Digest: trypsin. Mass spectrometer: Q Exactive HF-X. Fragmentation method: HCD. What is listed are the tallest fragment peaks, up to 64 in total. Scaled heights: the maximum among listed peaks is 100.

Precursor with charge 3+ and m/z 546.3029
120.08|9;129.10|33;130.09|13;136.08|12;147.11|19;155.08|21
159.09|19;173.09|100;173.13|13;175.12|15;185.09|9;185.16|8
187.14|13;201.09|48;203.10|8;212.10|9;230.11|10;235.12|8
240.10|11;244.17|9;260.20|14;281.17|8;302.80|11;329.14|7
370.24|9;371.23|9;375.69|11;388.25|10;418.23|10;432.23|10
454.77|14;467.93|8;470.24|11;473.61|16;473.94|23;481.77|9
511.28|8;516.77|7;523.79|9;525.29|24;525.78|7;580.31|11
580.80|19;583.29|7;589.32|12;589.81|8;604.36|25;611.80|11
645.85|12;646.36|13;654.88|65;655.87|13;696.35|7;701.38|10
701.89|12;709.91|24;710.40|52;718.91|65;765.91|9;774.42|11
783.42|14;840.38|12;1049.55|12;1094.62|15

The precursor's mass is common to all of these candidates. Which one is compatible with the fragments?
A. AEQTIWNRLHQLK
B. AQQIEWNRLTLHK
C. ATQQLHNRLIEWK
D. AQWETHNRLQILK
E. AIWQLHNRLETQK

Option A. Matched ions (b and y): 11 for A, 2 for B, 3 for C, 4 for D and 3 for E.

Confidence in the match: 99%
Assignments: 129.10 is y1-H2O, 130.09 is y1-NH3, 147.11 is y1, 159.09 is immonium W, 173.09 is a2, 201.09 is b2, 212.10 is int QT-H2O, 230.11 is int QT, 260.20 is y2, 329.14 is b3, 370.24 is y3-H2O, 371.23 is y3-NH3, 388.25 is y3, 454.77 is y7²⁺, 604.36 is y9²⁺, 654.88 is y10²⁺, 709.91 is y11-H2O²⁺, 710.40 is y11-NH3²⁺, 718.91 is y11²⁺, 774.42 is y12-H2O²⁺, 783.42 is y12²⁺, 1094.62 is y8